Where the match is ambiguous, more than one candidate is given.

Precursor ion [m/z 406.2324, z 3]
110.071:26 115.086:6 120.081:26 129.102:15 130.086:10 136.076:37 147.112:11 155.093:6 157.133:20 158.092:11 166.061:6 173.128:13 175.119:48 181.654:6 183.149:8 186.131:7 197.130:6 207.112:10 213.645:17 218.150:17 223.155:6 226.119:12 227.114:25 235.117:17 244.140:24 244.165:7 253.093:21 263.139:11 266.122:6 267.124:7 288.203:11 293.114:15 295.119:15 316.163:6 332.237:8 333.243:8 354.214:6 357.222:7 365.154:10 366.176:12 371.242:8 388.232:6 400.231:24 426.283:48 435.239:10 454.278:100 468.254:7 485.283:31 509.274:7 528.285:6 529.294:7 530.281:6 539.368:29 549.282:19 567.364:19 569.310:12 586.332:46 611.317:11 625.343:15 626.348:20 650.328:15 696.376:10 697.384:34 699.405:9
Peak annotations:
* 158.092 = y1-NH3+
* 175.119 = y1+
* 227.114 = b2-NH3+
* 244.140 = b2+
* 288.203 = y2+
* 371.242 = y3-CH4SO+
* 400.231 = precursor-H2O+++
* 426.283 = a4+
* 435.239 = y3+
* 454.278 = b4+
* 485.283 = y4-CH4SO+
* 539.368 = a5+
* 549.282 = y4+
* 567.364 = b5+
* 586.332 = y5-CH4SO+
* 650.328 = y5+
Putative peptide: SRPLITNM(ox)IR - confident, 99%
Mods: oxidation on M8 | Formula: C51H93N17O15S | Calculated mass: 1215.6758 Da | Error: -0.3 ppm | Share of listed intensity explained: 45% | Backbone bonds with an ion: 7 of 9 | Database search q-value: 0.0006 | From protein: Probable chromosome-partitioning protein ParB (parB, P9WIJ9) | Species: Mycobacterium tuberculosis | Residues whose order the peaks leave open: S1-R2, P3-L4

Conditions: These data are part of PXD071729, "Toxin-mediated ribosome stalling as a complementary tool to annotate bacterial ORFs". The sample was prepared from Mycobacterium tuberculosis H37Rv. The protease here was trypsin. Source instrument: Orbitrap Eclipse.